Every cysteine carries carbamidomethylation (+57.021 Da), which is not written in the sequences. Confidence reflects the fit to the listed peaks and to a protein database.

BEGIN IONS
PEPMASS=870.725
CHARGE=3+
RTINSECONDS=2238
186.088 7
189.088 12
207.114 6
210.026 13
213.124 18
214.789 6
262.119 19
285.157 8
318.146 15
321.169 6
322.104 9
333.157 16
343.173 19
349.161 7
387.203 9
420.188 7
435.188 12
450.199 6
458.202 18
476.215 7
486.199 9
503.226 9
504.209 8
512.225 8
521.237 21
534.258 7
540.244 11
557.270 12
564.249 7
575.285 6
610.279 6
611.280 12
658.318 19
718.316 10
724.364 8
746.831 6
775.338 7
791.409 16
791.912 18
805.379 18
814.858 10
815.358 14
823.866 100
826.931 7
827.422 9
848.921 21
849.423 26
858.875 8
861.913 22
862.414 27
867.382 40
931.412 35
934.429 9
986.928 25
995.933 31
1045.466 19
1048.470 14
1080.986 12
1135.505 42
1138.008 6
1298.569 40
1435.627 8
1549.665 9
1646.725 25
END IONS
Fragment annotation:
y3 +N[Ammonia-loss]AR	343.173
y4 +D	458.202
y5 +V	557.270
y6 +T	658.318
y7 +F	805.379
y8 +E	934.429
y9 +N	1048.470
y10 +S	1135.505
y11 +Y	1298.569
y12 +H	1435.627
y12(2+)	718.316
y13(2+) +G	746.831
y14 +G	1549.665
y14(2+)	775.338
y15 +P	1646.725
y15(2+)	823.866
y16(2+) +S	867.382
y18(2+) +GA	931.412
y19(2+) +E	995.933
y20(2+) +V	1045.466
y21(2+) +A	1080.986
y22(2+) +N	1138.008
b2 +TS	189.088
b4 +FN	450.199
b5 +A	521.237
y5-NH3	540.244
y15-H2O(2+)	814.858
y15-NH3(2+)	815.358
y16-NH3(2+)	858.875
y19-H2O(2+)	986.928
b3-H2O	318.146
b5-H2O	503.226
b5-NH3	504.209
NA internal	186.088
FN internal	262.119
NAV internal	285.157
FNA internal	333.157
PGGH internal	349.161
SFNA internal	420.188
PGGHY internal	512.225
ID: TSFNAVEGASPGGHYSNEFTVDN[Ammonia-loss]AR
Certainty: 70%
Neutral mass: 2609.153 Da

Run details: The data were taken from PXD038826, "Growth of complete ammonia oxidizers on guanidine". The origin of the sample is Candidatus Nitrospira inopinata. Enzymatic digestion was performed using trypsin. How were the spectra acquired? On Q Exactive HF, using HCD.